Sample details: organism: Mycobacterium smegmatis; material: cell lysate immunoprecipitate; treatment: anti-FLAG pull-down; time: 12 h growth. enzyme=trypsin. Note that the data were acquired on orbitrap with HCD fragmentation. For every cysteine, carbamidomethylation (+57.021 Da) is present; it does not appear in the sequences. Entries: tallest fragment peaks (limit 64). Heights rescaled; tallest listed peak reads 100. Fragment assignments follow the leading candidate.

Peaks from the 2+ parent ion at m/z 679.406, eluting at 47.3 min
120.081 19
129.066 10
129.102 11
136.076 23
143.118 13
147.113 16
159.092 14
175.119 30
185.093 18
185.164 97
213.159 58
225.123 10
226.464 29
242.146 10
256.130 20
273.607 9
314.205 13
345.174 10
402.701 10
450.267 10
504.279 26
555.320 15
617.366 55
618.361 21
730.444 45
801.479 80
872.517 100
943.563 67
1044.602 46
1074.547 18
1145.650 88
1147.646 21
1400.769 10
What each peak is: 872.517 (y8), 185.164 (a2), 1145.650 (y11), 801.479 (y7), 943.563 (y9), 213.159 (b2), 617.366 (y5), 1044.602 (y10), 730.444 (y6), 175.119 (y1), 504.279 (y4), 314.205 (b3), 345.174 (int(TTAA))
Call: VLTTAAALLTLDR (very high)
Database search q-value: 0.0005
Order not shown by the fragments: V1-L2, T10-D12